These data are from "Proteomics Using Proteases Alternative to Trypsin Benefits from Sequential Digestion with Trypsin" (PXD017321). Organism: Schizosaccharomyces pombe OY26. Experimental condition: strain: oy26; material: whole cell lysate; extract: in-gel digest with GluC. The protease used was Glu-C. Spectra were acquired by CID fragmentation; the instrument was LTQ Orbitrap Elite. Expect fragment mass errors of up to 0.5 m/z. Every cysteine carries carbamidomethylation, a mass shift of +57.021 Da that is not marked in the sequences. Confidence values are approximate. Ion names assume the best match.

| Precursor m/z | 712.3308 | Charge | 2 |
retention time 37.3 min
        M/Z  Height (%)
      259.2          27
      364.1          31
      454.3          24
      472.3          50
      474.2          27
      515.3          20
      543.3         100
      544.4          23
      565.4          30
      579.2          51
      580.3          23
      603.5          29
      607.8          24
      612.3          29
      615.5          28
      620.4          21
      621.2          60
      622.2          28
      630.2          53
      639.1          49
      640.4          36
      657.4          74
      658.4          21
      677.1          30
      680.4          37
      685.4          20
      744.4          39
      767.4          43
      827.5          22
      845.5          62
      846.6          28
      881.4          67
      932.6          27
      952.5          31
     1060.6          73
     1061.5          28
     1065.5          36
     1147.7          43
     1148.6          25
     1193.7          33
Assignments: 364.1 -> y3 +SEE, 579.2 -> y5 +SQ, 680.4 -> y6 +T, 767.4 -> y7 +S, 881.4 -> y8 +N, 952.5 -> y9 +A, 1065.5 -> y10 +L, 1193.7 -> y11 +K, 472.3 -> b4, 543.3 -> b5 +A, 657.4 -> b6 +N, 744.4 -> b7 +S, 845.5 -> b8 +T, 932.6 -> b9 +S, 1060.6 -> b10 +Q, 1147.7 -> b11 +S, 639.1 -> b12^2 +E, 259.2 -> y2-H2O, 474.2 -> y4-H2O, 454.3 -> b4-H2O, 640.4 -> b6-NH3, 827.5 -> b8-H2O, 515.3 -> a5, 544.4 -> b5 M+1, 580.3 -> y5 M+1, 658.4 -> b6 M+1, 846.6 -> b8 M+1, 1061.5 -> b10 M+1, 1148.6 -> b11 M+1
First choice: TEKLANSTSQSEE - 0.99
Modifications: none | Precursor mass error: -0.3 ppm | Species: Schizosaccharomyces pombe | Measured neutral mass: 1422.647 Da | Stretches of unproven order: T1-E2